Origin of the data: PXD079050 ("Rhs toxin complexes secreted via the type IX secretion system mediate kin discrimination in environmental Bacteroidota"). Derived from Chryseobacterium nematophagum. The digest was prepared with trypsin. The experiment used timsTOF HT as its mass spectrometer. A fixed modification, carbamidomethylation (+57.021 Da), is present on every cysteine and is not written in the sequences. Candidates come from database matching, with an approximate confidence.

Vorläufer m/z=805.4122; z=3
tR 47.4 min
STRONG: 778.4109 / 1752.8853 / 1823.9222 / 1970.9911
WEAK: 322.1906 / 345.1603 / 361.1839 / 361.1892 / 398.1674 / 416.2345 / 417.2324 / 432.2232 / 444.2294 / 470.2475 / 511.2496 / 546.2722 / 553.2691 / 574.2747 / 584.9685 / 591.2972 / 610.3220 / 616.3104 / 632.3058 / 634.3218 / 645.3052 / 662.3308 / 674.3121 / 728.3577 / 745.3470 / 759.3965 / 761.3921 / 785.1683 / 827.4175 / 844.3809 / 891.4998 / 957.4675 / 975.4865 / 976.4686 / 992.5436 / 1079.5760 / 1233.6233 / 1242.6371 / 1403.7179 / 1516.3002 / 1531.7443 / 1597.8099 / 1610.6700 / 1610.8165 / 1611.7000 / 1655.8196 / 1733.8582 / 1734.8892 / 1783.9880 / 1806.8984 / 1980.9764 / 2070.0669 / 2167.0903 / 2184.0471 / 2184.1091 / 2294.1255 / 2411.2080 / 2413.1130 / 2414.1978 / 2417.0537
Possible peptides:
1) MVNVFAPGQDIYSTIPKNEYK	0.99
Mods: none | Formula: C110H168N26O33S | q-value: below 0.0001 | Measured neutral mass: 2413.215 Da
Peak annotations: y_4 553.27; y_6 778.41; y_7 891.50; y_8 992.54; y_9 1079.58; y_10 1242.64; y_14 1655.82; y_15 1752.89; y_16 1823.92; y_17 1970.99; y_18 2070.07; y_19 2184.11; b_3 345.16; b_4 444.23; b_5 591.30; b_6 662.33; b_7 759.40; b_16 1733.86; y_6-NH3 761.39; y_15-H2O 1734.89; y_16-NH3 1806.90; y_19-NH3 2167.09; b_5-NH3 574.27; b_6-NH3 645.31; a_4 416.23; prec 2414.20; internal-NVF 361.19; internal-PGQD 398.17; internal-NVFA 432.22; internal-PGQDI 511.25; internal-PKNEY 632.31; internal-PGQDIY 674.31